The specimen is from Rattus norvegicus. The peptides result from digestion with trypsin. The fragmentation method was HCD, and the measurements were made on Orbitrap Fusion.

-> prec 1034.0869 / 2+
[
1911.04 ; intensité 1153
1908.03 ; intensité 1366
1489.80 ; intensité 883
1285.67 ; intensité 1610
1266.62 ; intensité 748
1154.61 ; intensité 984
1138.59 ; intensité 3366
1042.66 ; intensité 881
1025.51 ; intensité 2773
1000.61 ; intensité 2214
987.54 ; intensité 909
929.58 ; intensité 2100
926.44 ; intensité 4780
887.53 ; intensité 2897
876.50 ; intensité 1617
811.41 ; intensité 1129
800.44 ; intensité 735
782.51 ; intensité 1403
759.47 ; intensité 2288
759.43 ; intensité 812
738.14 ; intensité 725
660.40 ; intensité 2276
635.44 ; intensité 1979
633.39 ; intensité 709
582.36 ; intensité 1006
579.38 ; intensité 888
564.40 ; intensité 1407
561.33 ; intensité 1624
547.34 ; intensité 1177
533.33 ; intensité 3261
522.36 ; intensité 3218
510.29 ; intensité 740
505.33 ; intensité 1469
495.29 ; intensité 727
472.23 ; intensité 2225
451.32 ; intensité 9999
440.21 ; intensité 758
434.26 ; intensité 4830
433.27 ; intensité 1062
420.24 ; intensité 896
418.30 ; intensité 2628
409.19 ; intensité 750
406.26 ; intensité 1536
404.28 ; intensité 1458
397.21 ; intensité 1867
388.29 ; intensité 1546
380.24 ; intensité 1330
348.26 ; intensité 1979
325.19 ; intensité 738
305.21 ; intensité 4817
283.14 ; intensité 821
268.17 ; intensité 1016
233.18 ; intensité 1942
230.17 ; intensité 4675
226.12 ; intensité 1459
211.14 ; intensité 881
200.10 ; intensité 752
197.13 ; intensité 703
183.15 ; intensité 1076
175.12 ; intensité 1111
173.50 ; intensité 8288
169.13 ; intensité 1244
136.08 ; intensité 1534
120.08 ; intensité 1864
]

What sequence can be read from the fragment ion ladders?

A precursor at m/z 1034.0869 with charge 2+ means a neutral mass of 2066.159 Da.

Reading from the C-terminal end, the y series starts at water plus a proton (19.018):
y1 451.32: +432.30 = K(+304.21)
y2 522.36: +71.04 = A
y3 635.44: +113.08 = L/I
y4 782.51: +147.07 = F
y5 929.58: +147.07 = F
y6 1042.66: +113.08 = L/I
How far from the last y ion to MH+? 1024.51 = a gap (residues unknown)

From a start of one proton (1.007), the b ions read from the N-terminal end:
b1 434.26: +433.25 = E with the terminal +304.21
b2 533.33: +99.07 = V
b4 811.41: +278.08 = possibly D + Y, or M + M(+15.99)
b5 926.44: +115.03 = D
b6 1025.51: +99.07 = V
b7 1138.59: +113.08 = L/I
b8 1285.67: +147.08 = F

Putting the steps together: (tmtpro)-EV[278.08 Da]DVLFFLAK(tmtpro). This is not a full sequence. L = Leu or Ile.

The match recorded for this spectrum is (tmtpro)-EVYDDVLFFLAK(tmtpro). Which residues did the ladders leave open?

YD weighs 278.090, for the gap of 278.08.
The peptide's calculated mass is 2066.159 Da.

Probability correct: 0.99
Peak assignments: y1 +K(tmtpro) = 451.32 | y2 +A = 522.36 | y3 +L = 635.44 | y4 +F = 782.51 | y5 +F = 929.58 | y6 +L = 1042.66 | b1 +(tmtpro)-E = 434.26 | b2 +V = 533.33 | b4 +YD = 811.41 | b5 +D = 926.44 | b6 +V = 1025.51 | b7 +L = 1138.59 | b8 +F = 1285.67 | a1 = 406.26 | a2 = 505.33 | imm F = 120.08 | imm Y = 136.08 | whole tag = 305.21